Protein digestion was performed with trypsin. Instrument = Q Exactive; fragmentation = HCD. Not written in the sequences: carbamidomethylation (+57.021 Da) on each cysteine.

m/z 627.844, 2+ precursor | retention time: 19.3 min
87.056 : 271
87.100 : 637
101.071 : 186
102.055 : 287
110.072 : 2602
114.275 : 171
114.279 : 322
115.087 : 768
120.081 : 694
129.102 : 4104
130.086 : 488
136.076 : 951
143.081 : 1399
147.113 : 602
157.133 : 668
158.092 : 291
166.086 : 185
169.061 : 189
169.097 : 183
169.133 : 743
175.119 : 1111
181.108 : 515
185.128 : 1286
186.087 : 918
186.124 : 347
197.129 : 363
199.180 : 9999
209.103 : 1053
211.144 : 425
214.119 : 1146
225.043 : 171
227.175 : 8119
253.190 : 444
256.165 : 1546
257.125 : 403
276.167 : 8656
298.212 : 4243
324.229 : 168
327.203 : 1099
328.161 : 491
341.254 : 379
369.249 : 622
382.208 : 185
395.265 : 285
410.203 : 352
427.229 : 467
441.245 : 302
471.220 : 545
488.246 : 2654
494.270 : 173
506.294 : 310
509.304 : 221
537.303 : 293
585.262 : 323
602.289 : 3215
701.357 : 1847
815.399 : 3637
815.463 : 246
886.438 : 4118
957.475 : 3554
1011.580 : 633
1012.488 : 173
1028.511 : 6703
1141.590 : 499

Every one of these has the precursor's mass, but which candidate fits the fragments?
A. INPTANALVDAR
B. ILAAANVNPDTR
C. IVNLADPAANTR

B
A count of matched b and y ions gives 2 for A, 13 for B and 5 for C.

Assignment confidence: 99%
Assignments: 87.056: immonium N, 115.087: internal-AA-CO, 143.081: internal-AA, 157.133: internal-LA-CO, 158.092: y1-NH3+, 175.119: y1+, 185.128: internal-LA, 186.087: internal-AN, 186.124: internal-NV-CO, 199.180: a2+, 214.119: internal-NV, 227.175: b2+, 256.165: internal-LAA, 257.125: internal-AAN, 276.167: y2+, 298.212: b3+, 327.203: internal-LAAA, 328.161: internal-NVN, 341.254: a4+, 369.249: b4+, 471.220: y4-NH3+, 488.246: y4+, 537.303: b6-NH3+, 585.262: y5-NH3+, 602.289: y5+, 701.357: y6+, 815.399: y7+, 886.438: y8+, 957.475: y9+, 1028.511: y10+, 1141.590: y11+